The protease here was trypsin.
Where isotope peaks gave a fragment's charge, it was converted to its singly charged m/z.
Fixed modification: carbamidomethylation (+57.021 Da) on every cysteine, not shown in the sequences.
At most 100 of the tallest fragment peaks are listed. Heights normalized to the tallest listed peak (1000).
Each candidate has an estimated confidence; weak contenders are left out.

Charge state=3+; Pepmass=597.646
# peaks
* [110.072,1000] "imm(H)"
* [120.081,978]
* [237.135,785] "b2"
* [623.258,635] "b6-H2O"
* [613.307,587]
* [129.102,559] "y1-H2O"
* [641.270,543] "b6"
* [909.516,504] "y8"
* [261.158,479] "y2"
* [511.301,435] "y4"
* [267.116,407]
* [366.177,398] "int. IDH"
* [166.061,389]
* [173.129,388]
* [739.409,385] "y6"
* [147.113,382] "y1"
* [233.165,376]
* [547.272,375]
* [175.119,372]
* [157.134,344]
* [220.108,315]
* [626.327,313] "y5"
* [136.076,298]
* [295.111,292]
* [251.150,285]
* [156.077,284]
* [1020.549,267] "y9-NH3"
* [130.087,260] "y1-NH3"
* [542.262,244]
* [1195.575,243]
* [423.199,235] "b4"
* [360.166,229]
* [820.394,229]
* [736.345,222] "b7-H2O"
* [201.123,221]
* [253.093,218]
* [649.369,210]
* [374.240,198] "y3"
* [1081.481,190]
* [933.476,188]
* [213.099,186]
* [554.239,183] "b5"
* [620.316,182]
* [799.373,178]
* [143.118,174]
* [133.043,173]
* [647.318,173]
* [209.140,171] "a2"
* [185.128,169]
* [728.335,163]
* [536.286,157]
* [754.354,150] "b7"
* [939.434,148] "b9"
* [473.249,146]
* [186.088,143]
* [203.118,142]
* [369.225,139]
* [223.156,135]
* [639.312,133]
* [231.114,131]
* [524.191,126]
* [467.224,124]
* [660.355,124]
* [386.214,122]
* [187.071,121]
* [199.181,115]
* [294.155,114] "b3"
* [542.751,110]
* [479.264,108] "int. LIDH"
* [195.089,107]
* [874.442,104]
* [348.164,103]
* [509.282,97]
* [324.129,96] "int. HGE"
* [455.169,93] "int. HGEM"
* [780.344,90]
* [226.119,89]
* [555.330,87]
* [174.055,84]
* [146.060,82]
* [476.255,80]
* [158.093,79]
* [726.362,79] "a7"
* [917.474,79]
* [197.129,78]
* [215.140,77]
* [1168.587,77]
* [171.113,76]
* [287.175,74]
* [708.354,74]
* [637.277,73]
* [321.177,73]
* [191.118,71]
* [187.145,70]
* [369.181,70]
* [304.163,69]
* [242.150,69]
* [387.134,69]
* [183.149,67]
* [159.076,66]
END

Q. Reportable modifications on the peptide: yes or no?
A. No.

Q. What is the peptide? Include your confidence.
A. VHGEMSIQGLIDHLNK
Posterior probability: 99%